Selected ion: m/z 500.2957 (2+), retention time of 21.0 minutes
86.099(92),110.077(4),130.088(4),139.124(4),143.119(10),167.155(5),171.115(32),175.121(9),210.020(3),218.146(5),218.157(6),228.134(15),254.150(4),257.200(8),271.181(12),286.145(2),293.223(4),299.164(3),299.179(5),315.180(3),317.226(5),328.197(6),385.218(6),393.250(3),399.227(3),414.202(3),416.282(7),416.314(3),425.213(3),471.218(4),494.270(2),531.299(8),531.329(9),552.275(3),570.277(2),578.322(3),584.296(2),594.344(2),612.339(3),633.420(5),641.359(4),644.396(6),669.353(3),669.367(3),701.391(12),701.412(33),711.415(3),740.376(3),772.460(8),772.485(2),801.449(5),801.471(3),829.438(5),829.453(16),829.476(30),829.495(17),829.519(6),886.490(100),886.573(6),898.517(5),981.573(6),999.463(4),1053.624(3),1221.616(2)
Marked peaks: 86.099 immonium L/I | 130.088 y1-NH3 | 143.119 a2 | 171.115 b2 | 218.146 y2 | 228.134 b3 | 299.164 b4 | 416.282 y4 | 584.296 b7 | 644.396 y6 | 701.412 y7 | 772.460 y8 | 829.476 y9 | 886.490 y10
Putative IDs:
  IGGAGLDVVAK (99%)
Formula: C44H78N12O14
Calculated monoisotopic mass: 998.5760 Da
Precursor error: +0.8 ppm
Intensity explained: 58%
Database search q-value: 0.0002
Protein's organism: Streptomyces globisporus
Observed mass: 998.577 Da
Order not fixed by the main ion series: L6-D7, A10-K11

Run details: The sample analysed here came from Streptomyces globisporus. Experimental condition: material: mycelium; setting: rhizosphere isolate of wild medicinal plants; medium: ISP-4 broth; time: 3 days growth; extract: intracellular proteins, tryptic digest. Digestion protease: trypsin. Note that the instrument was TripleTOF 5600.